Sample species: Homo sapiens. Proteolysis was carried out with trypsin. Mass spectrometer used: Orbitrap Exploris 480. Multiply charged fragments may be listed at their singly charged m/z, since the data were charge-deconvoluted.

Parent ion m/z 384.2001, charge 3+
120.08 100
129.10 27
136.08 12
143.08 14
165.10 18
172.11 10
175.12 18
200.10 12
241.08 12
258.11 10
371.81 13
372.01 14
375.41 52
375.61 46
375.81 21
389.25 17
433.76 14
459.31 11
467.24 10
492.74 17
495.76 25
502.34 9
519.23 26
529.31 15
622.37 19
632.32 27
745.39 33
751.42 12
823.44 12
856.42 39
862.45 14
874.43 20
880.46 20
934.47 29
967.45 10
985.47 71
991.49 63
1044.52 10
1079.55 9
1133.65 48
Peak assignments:
- imm Y, 136.08
- b2+, 143.08
- y2-NH3++, 172.11
- y1+, 175.12
- y3+, 459.31
- y7-H2O++, 495.76
- y4+, 622.37
- y5+, 751.42
- y6-H2O+, 862.45
- y6+, 880.46
- y7-NH3+, 991.49
- y8+, 1079.55
Proposed sequence: AAQEEYVK(cam)R 0.75
Measured neutral mass: 1149.578 Da